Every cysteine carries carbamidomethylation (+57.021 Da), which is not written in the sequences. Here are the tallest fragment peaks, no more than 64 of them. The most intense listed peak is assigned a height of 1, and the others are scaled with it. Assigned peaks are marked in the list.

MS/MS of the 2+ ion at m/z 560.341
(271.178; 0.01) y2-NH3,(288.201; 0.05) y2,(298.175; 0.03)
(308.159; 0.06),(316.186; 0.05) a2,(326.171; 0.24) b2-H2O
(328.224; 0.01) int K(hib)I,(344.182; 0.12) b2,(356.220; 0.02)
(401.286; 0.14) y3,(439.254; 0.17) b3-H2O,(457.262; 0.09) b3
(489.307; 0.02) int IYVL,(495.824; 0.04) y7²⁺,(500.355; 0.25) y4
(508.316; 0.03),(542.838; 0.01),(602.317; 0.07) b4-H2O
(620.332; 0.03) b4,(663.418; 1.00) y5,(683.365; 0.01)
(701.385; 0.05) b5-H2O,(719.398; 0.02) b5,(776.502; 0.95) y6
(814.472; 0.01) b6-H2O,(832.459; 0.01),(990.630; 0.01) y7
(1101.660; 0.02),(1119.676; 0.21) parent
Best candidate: EK(hib)IYVLLR
Probability: 90%
Modified residues: hydroxyisobutyrylation on K2
Molecular formula: C53H90N12O14
Calculated monoisotopic mass: 1118.6699 Da
Backbone bonds with an ion: 6 of 7
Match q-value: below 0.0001
Protein's organism: Mus musculus
Order not shown by the fragments: L7-R8

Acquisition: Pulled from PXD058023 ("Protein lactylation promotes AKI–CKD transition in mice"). Species sampled: Mus musculus. Sample details: material: kidney. For digestion, trypsin was used. Data were collected on timsTOF Pro. These are deconvoluted peaks, so an ion of higher charge, the precursor included, can appear at its 1+ m/z.